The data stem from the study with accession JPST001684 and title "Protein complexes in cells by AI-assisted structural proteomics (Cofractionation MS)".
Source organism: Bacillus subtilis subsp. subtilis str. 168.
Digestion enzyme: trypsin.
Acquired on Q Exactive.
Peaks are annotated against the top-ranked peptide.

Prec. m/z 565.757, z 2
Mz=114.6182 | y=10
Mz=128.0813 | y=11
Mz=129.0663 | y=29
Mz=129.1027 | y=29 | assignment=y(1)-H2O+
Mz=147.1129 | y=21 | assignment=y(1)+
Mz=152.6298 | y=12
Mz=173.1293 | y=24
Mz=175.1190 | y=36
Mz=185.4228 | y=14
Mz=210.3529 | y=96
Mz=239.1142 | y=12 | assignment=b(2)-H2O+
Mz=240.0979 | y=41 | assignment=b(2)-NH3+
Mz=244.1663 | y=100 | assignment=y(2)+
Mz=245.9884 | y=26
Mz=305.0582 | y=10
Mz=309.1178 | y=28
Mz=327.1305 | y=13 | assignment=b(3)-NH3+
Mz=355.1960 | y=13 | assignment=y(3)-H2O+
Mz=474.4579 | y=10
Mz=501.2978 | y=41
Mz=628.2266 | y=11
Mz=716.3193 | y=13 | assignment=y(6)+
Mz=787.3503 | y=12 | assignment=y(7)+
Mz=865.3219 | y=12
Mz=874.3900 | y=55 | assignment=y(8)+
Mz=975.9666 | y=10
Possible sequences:
1. QQSANDNEPK | 99%
Modifications: none
Calculated monoisotopic mass: 1129.5000 Da
Backbone bonds with an ion: 5 of 9
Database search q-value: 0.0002
Protein's organism: Bacillus subtilis
Precursor neutral mass: 1129.499 Da
Stretches of unproven order: N5-E8